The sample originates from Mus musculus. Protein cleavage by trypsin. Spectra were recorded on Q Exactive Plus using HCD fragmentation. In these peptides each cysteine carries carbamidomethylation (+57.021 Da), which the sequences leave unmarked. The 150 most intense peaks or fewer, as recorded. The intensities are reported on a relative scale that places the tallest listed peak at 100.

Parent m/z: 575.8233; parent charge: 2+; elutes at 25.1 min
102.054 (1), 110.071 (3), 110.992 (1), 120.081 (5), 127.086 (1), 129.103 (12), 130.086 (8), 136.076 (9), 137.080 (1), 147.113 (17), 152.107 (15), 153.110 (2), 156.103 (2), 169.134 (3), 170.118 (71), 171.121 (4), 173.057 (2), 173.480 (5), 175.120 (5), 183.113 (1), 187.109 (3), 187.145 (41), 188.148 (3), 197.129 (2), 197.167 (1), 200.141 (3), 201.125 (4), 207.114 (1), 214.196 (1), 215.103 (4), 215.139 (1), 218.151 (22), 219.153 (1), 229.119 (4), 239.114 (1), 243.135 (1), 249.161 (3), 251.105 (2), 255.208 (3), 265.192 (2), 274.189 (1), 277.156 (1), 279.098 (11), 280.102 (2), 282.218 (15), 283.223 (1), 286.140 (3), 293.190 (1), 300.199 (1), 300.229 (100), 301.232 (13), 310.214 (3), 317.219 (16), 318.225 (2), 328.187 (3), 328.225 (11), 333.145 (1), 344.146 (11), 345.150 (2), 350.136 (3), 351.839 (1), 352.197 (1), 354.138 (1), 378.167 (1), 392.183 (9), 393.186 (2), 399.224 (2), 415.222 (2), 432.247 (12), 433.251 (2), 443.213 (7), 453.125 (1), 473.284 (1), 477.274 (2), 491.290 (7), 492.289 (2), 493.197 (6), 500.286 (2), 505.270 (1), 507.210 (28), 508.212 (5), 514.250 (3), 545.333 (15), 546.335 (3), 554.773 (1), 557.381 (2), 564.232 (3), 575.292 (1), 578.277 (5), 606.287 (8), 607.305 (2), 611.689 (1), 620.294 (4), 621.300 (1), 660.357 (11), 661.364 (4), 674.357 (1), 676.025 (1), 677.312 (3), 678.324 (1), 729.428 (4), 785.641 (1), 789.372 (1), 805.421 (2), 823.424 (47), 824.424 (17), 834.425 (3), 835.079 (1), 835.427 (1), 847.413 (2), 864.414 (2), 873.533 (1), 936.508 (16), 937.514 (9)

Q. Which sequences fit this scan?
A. K(+86.04)LYDIDVAK
Estimated confidence: 0.90

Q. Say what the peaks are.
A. 129.103 is y1-H2O; 130.086 is y1-NH3; 136.076 is imm Y; 137.080 is imm Y iso1; 147.113 is y1; 187.109 is internal-DV-CO; 187.145 is a1; 188.148 is a1 iso1; 200.141 is y2-H2O; 201.125 is y2-NH3; 215.103 is internal-DV; 218.151 is y2; 219.153 is y2 iso1; 229.119 is internal-DI; 249.161 is internal-LY-CO; 251.105 is internal-YD-CO; 277.156 is internal-LY; 279.098 is internal-YD; 280.102 is internal-YD iso1; 286.140 is internal-DVA; 300.229 is a2; 301.232 is a2 iso1; 310.214 is b2-H2O; 317.219 is y3; 318.225 is y3 iso1; 328.187 is internal-IDV; 328.225 is b2; 344.146 is internal-DID; 345.150 is internal-DID iso1; 392.183 is internal-LYD; 393.186 is internal-LYD iso1; 399.224 is internal-IDVA; 415.222 is y4-NH3; 432.247 is y4; 433.251 is y4 iso1; 443.213 is internal-DIDV; 491.290 is b3; 492.289 is b3 iso1; 505.270 is internal-LYDI; 507.210 is internal-YDID; 508.212 is internal-YDID iso1; 545.333 is y5; 546.335 is y5 iso1; 660.357 is y6; 661.364 is y6 iso1; 805.421 is y7-H2O; 823.424 is y7; 824.424 is y7 iso1; 834.425 is b6; 835.427 is b6 iso1; 936.508 is y8; 937.514 is y8 iso1

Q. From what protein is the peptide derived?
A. Large ribosomal subunit protein uL23 (Rpl23a, P62751), residues 115 to 123.

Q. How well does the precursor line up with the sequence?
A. Error +3.4 ppm vs. calculated m/z 575.8213.

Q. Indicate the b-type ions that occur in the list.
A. b2, b3 and b6.